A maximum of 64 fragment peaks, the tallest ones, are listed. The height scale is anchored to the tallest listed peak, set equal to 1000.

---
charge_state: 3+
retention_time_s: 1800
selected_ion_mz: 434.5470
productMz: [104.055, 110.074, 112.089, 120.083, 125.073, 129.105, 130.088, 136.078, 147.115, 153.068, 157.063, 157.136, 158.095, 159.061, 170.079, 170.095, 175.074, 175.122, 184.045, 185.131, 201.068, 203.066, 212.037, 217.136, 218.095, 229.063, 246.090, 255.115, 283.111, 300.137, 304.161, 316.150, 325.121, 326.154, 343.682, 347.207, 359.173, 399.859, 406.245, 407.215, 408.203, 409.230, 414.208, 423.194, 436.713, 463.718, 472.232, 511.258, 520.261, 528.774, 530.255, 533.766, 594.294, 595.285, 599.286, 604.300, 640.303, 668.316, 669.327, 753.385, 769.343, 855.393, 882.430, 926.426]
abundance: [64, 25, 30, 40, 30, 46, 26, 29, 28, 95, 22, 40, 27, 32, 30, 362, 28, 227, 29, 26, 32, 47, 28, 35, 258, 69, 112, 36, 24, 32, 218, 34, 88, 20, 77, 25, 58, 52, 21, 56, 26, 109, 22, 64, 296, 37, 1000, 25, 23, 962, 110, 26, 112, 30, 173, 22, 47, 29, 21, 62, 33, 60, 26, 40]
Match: NMLAGERPEER 99%
Intensity explained: 59%
Bond coverage: 8 of 10
Stretches of unproven order: P8-E9, E10-R11
Annotated peaks: 218.095 -> a2, 229.063 -> b2-NH3, 246.090 -> b2, 304.161 -> y2, 343.682 -> y5^2, 359.173 -> b3, 408.203 -> y6^2, 414.208 -> internal AGER, 436.713 -> y7^2, 463.718 -> y8-NH3^2, 472.232 -> y8^2, 520.261 -> y9-NH3^2, 528.774 -> y9^2, 530.255 -> y4, 594.294 -> y10^2, 669.327 -> y5-NH3, 855.393 -> y7-NH3, 926.426 -> y8-NH3

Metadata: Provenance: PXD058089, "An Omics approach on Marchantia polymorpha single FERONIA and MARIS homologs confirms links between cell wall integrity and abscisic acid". The sample was taken from Marchantia polymorpha. The sample: run type: fraction series; material: thallus with rhizoids; pooled conditions: Tak-1, Tak-2, Mpfer-1, Mpmri-1; extract: strong cation exchange fractionation; fraction: SCX fraction 8. Proteins were proteolysed with trypsin. Instrument: Q Exactive Plus; fragmentation: HCD.